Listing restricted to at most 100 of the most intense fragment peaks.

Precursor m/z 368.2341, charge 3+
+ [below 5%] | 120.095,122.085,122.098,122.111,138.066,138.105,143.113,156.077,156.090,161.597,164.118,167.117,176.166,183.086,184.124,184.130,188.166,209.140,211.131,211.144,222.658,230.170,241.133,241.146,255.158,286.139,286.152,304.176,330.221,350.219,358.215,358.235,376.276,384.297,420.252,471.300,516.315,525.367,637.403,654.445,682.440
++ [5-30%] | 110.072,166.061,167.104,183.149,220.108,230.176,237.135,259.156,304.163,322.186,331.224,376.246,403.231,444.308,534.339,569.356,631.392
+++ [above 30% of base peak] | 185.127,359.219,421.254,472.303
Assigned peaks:
- y2 +FR, 322.186
- y2^2, 161.597
- y3 +V, 421.254
- y3^2, 211.131
- y4 +L, 534.339
- y5 +P, 631.392
- b2 +[TMT6plex]-EL, 472.303
- b3 +P, 569.356
- b4 +L, 682.440
- y2-H2O, 304.176
- y4-NH3^2, 259.156
- internal LP-CO, 183.149
- internal LP, 211.144
- intact tag, 230.170
Likeliest peptide: [TMT6plex]-ELPLVFR
Reliability: speculative
Other candidates: [TMT6plex]-ELLPVFR - speculative
These differ by one swap of neighbours.

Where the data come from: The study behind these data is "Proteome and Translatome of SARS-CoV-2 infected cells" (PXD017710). The sample was taken from Homo sapiens. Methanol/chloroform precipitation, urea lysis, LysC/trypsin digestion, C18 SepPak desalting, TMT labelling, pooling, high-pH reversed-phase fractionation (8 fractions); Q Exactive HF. Conditions of this sample: run type: fraction series; material: cells; fraction: 4. Peptides were produced with trypsin as the protease. Fragment spectra were generated by HCD and measured on Q Exactive HF.